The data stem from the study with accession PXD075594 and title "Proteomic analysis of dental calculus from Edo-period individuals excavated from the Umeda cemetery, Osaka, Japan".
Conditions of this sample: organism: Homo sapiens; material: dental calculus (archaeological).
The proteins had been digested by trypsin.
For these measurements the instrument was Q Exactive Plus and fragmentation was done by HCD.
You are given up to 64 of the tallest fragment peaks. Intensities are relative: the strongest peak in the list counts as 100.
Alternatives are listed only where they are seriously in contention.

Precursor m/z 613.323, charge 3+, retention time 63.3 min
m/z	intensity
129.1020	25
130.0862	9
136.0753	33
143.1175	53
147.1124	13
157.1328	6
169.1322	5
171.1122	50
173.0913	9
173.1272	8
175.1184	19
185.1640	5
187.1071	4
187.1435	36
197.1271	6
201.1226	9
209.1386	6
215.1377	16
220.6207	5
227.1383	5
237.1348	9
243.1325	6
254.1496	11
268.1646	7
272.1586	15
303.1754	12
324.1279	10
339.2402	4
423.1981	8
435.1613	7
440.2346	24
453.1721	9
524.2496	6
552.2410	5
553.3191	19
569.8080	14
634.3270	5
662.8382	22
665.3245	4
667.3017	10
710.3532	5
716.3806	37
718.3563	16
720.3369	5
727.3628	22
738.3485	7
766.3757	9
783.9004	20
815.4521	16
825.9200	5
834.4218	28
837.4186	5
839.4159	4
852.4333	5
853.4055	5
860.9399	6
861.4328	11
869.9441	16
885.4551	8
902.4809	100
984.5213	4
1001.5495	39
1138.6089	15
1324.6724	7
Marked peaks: -
Peptide: no confident match
Observed mass: 1836.947 Da